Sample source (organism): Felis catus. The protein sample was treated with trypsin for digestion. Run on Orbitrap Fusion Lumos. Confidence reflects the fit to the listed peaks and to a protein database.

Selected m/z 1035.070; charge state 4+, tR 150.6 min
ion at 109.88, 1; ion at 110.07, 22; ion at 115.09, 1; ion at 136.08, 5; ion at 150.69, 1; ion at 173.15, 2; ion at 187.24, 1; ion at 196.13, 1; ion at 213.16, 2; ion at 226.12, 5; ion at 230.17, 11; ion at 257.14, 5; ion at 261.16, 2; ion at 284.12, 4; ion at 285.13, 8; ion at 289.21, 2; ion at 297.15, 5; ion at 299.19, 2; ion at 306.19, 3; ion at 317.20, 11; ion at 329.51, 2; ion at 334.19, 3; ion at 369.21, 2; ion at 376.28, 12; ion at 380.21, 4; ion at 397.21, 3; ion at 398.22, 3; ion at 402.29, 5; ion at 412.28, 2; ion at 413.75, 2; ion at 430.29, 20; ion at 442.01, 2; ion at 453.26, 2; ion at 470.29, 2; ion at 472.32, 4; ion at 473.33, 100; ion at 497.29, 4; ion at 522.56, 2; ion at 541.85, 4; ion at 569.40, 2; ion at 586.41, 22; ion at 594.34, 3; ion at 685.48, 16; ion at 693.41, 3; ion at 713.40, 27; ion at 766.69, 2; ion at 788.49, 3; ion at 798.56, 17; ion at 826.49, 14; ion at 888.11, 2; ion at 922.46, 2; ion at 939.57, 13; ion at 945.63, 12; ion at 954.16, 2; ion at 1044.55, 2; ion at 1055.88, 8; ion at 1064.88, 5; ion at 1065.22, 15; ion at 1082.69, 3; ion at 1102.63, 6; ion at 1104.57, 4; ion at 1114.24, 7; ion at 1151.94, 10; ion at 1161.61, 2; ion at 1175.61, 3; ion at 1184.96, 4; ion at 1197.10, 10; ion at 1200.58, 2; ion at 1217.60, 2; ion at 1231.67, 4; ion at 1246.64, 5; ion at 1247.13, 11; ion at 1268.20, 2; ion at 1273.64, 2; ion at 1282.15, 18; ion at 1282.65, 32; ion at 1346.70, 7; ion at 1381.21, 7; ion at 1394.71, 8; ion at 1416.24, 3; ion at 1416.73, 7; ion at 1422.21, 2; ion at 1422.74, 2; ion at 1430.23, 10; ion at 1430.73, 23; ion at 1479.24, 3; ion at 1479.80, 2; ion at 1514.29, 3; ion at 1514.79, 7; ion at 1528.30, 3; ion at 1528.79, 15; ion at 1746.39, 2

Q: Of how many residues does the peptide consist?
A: A total of 32 residues.

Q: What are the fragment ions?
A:
- 473.33: y_2
- 1282.65: b_20^2+ isotope
- 713.40: b_5
- 1430.73: b_23^2+ isotope
- 110.07: imm(H)
- 586.41: y_3
- 430.29: b_2
- 1282.15: b_20^2+
- 798.56: y_5
- 685.48: y_4
- 1065.22: b_26^3+ isotope
- 826.49: b_6
- 939.57: b_7
- 945.63: y_6
- 376.28: y_1
- 230.17: intact tag
- 317.20: b_1
- 1247.13: b_19^2+ isotope
- 1430.23: b_23^2+
- 1197.10: b_18^2+
- 285.13: int. HF
- 1394.71: b_22^2+
- 1346.70: b_10
- 1102.63: b_8
- 257.14: int. HF-28
- 1246.64: b_19^2+
- 1064.88: b_26^3+
- 297.15: int. APQ
- 226.12: int. PQ
- 402.29: a_2
- 136.08: imm(Y)
- 497.29: int. VHFL
- 541.85: y_7^2+
- 284.12: int. PAD
- 1231.67: b_9
- 594.34: int. PVHFL
- 334.19: int. PVH
- 1082.69: y_7
- 398.22: int. HFL
- 1528.30: b_25^2+
- 397.21: int. LPAD
- 693.41: int. PVHFLV
- 1273.64: b_20-17^2+
- 261.16: int. FL
- 412.28: b_2-18
- 213.16: int. LV
- 289.21: a_1

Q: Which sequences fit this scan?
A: [TMT6plex]-SLPADILYEDQQC[Carbamidomethyl]LVFRDVAPQAPVHFLVIPK[TMT6plex], probability 99%

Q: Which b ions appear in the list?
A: b1, b2, b5, b6, b7, b8, b9, b10, b18, b19, b20, b22, b23, b25 and b26.

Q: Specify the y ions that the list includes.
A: y1, y2, y3, y4, y5, y6 and y7.